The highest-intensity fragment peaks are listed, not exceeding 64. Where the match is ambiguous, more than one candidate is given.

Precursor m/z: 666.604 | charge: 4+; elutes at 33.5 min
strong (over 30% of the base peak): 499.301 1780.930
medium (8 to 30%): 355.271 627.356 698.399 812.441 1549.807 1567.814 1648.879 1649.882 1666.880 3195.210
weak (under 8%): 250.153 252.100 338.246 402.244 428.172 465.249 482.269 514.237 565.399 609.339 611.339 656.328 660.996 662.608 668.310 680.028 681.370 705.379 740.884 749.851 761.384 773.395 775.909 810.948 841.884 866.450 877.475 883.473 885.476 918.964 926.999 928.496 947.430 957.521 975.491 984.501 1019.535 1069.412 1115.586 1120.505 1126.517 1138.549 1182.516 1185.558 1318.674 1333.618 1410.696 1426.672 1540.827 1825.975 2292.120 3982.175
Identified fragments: y3 +NIR 402.24 | y4 +P 499.30 | y4(2+) 250.15 | y5 +Q 627.36 | y6 +A 698.40 | y7 +N 812.44 | y8 +A 883.47 | b3 +KLI 355.27 | b5 +PI 565.40 | b12(2+) 705.38 | b13(2+) +A 740.88 | b14 +S 1567.81 | b15 +V 1666.88 | b16 +N 1780.93 | y4-17 482.27 | y6-17 681.37 | y8-17 866.45 | y21-17 2292.12 | b3-17 338.25 | b14-18 1549.81 | b14-17(2+) 775.91 | b15-18 1648.88 | b15-17 1649.88
Putative IDs:
* KLIPIYDSNLHDASVNANAQPNIR: high
Protein match: Lipid A deacylase LpxR family protein (SAMN05444388_111132, A0A1M5TH62) | Location: 208-231 | Taxon: Flavobacterium johnsoniae | Order taken from the database: K1-I3, P4-I5, Y6-D12, N22-R24

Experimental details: The biological source of the sample is Flavobacterium johnsoniae. Protease used: trypsin. The instrument used was timsTOF Pro.